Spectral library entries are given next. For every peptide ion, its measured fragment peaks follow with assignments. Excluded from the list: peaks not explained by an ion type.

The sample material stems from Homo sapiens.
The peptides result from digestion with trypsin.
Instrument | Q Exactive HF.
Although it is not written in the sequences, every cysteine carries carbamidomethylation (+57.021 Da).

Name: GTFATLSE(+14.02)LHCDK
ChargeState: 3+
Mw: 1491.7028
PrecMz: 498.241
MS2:
[110.0714,18] <Imm-H>
[120.0808,100] <Imm-F>
[129.1022,15] <y1-H2O>
[130.0862,6] <y1-NH3>
[131.0815,19] <a2>
[141.0657,4] <b2-H2O>
[145.0975,5] <int. AT-CO>
[147.1125,12] <y1>
[155.0813,3] <int. AT-H2O>
[159.0765,16] <b2>
[173.0922,5] <int. AT>
[173.1282,2] <int. LS-CO>
[183.1135,3] <int. LS-H2O>
[187.1440,26] <int. TL-CO>
[191.1178,15] <int. FA-CO>
[197.1279,3] <int. TL-H2O>
[201.1238,3] <int. LS>
[215.1395,8] <int. TL>
[219.1129,11] <int. FA>
[262.1407,2] <y2>
[288.1342,14] <b3-H2O>
[298.0960,2] <int. HC>
[302.1508,5] <int. TFA-H2O>
[306.1457,2] <b3>
[320.1602,6] <int. TFA>
[422.1694,12] <y3>
[451.7038,7] <y7^2>
[481.2438,3] <int. SE(+14.02)LH>
[508.2483,4] <y8^2>
[549.7648,2] <y9-H2O^2>
[558.7728,7] <y9^2>
[559.2242,18] <y4>
[585.2855,5] <y10-H2O^2>
[594.2944,4] <y10^2>
[594.7918,4] <y10^2+i>
[672.3111,11] <y5>
[815.3713,8] <y6>
[902.4025,33] <y7>
[1015.4836,7] <y8>
[1116.5374,4] <y9>
How sure: highly likely, 90%